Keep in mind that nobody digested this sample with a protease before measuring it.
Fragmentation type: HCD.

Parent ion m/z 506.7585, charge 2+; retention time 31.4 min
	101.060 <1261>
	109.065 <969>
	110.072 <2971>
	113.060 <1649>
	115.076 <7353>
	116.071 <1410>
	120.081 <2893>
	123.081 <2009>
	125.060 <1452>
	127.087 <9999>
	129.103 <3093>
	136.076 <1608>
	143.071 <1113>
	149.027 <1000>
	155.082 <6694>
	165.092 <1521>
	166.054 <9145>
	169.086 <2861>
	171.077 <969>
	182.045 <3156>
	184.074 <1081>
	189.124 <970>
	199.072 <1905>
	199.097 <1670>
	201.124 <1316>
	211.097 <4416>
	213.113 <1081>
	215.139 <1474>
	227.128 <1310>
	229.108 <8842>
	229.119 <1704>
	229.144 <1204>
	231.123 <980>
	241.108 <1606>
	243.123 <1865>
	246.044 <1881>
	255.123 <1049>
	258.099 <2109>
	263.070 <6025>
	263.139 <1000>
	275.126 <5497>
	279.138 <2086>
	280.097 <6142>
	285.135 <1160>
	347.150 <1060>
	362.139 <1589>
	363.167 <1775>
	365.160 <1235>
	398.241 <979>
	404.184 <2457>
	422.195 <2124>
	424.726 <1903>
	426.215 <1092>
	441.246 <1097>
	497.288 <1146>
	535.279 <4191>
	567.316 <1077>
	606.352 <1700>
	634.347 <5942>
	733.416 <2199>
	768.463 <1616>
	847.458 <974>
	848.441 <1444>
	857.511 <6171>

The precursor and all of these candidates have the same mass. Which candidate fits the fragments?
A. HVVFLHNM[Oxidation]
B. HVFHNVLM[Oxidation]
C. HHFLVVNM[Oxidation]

C, namely HHFLVVNM[Oxidation]. b and y ion matches: 4 for A, 3 for B and 8 for C.

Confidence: 99%
Ion assignments: immonium H 110.072, immonium F 120.081, y1 166.054, y2-NH3 263.070, b2 275.126, y2 280.097, y3-NH3 362.139, b3-H2O 404.184, b3 422.195, internal HFLV 497.288, b4 535.279, a5 606.352, b5 634.347, b6 733.416, b7 847.458